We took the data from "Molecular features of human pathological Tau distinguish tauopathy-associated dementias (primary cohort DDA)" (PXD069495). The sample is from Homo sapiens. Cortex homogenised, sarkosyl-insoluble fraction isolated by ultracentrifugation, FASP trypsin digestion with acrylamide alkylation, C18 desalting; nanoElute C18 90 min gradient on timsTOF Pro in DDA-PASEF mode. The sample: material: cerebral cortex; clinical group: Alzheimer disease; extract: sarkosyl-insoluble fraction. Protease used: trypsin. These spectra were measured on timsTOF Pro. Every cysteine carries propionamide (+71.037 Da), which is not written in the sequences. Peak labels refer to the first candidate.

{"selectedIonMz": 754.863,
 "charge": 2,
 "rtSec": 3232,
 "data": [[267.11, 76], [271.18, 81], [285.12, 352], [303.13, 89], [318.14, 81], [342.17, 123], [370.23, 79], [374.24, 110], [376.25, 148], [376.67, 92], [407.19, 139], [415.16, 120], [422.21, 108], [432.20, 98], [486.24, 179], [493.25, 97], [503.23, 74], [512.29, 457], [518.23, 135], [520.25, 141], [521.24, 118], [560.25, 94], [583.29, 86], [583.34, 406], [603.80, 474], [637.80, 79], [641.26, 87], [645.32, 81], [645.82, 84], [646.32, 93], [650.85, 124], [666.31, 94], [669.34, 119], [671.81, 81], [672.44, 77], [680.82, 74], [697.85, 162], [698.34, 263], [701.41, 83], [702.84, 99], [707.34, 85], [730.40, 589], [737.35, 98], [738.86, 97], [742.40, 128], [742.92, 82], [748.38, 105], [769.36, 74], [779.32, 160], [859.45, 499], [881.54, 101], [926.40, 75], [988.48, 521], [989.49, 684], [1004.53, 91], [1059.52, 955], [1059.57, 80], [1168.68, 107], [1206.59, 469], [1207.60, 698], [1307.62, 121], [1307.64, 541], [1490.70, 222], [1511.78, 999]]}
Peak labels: y4 = 512.29 | y5 +A = 583.34 | y6 +F = 730.40 | y7 +E = 859.45 | y8 +E = 988.48 | y9 +A = 1059.52 | y10 +F = 1206.59 | y10^2 = 603.80 | y11 +T = 1307.64 | b3 +NST = 303.13 | b5 +FA = 521.24 | b7 +EE = 779.32 | b8 +F = 926.40 | y2-17 = 271.18 | y11-18^2 = 645.32 | y11-17^2 = 645.82 | b3-18 = 285.12 | b4-18 = 432.20 | b5-18 = 503.23 | STFA internal = 407.19 | y10 isotope = 1207.60
Hits:
- NSTFAEEFAHSIR, very high, 99%
Monoisotopic mass: 1507.7056 Da | Bond coverage: 8 of 12 | Neutral mass: 1507.711 Da | Residues the ladder does not order: N1-S2, H10-R13